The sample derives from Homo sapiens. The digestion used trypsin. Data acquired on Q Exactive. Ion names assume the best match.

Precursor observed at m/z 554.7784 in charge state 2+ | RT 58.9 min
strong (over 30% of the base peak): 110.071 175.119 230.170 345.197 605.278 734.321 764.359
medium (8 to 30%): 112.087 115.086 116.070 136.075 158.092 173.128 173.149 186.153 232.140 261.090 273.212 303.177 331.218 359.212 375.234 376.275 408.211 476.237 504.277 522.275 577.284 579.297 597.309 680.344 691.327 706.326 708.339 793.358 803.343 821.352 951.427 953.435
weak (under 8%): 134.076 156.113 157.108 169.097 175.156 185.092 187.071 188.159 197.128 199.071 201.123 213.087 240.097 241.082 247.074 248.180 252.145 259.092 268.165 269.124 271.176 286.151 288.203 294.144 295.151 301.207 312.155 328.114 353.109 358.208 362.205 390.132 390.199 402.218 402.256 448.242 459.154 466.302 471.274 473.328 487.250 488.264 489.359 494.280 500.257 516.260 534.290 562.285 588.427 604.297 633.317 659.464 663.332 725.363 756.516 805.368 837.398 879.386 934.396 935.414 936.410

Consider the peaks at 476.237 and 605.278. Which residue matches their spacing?
Here the gap is 129.041, a match for glutamate (E) with its residue mass of 129.043.

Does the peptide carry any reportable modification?
Yes. Modification entry: a TMT 6/10/11-plex tag on the N-terminus.

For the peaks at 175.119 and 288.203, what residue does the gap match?
gap=113.084; residue=leucine or isoleucine (L/I); residue mass=113.084

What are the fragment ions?
y1 (175.12), y2 (288.20), y3 (375.23), y4 (504.28), y5 (633.32), y6 (764.36), b1 (345.20), b2 (476.24), b3 (605.28), b4 (734.32), b5 (821.35), y1-H2O (157.11), y1-NH3 (158.09), y2-NH3 (271.18), y3-NH3 (358.21), y4-NH3 (487.25), b5-H2O (803.34), a2 (448.24), a3 (577.28), a4 (706.33), a5 (793.36), int MEE (390.13), imm. R-NH3 (112.09), whole tag (230.17)

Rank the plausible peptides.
{"(+229.16)-DMEESIR": 0.99}
Another precursor seems to contribute: (+229.16)-EYGEQIDPSTHR (3+, m/z 554.27): y4 (500.26), b2 (522.28), b3 (579.30), y5 (597.31), b4 (708.34)